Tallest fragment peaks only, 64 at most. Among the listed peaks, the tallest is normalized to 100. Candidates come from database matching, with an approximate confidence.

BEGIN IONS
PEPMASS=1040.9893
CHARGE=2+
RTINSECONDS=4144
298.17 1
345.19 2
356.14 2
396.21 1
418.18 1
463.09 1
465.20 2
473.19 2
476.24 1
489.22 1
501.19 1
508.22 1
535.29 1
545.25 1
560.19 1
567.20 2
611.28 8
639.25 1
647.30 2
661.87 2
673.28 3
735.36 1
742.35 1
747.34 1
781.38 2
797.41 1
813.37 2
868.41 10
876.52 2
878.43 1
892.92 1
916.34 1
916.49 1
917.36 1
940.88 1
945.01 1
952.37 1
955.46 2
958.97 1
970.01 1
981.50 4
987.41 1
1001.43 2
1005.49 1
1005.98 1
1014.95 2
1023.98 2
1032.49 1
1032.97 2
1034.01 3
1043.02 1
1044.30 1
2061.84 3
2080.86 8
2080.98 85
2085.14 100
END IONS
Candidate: ATGENEAENAIISAVESGYR
Probability: 90%
Calculated monoisotopic mass: 2079.9709 Da
Bond coverage: 8 of 19
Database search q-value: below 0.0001
Explained peaks: 465.20 is y(4)-NH3, 473.19 is b(5), 611.28 is y(5), 673.28 is b(7), 781.38 is y(7), 868.41 is y(8), 981.50 is y(9), 987.41 is b(10), 1005.49 is y(19) 2+, 1005.98 is y(19) 2+ iso1, 1032.49 is parent-NH3 2+, 2080.98 is parent

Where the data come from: Digested with trypsin.